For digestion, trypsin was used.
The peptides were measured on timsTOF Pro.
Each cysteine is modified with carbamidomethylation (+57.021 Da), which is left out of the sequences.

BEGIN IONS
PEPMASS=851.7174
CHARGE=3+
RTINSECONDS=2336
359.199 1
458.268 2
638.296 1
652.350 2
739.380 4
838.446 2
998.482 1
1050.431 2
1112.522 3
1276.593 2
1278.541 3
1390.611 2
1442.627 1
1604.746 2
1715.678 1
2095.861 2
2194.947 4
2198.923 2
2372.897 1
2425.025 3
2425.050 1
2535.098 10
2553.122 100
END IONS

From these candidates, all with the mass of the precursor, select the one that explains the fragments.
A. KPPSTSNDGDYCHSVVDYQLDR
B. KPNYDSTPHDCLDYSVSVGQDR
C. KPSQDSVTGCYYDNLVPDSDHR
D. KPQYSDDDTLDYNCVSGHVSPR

D, namely KPQYSDDDTLDYNCVSGHVSPR. How many b and y ions match? 1 for A, 1 for B, 1 for C and 16 for D.

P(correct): 99%
Fragment ions:
* 2553.122 = precursor
* 2194.947 = b19
* 739.380 = y7
* 1112.522 = y10
* 1278.541 = b11
* 2425.025 = y21
* 2095.861 = b18
* 838.446 = y8
* 458.268 = y4
* 1390.611 = y12
* 652.350 = y6
* 1050.431 = b9
* 1604.746 = y14
* 359.199 = y3
* 638.296 = y11++
* 1715.678 = b14
* 998.482 = y9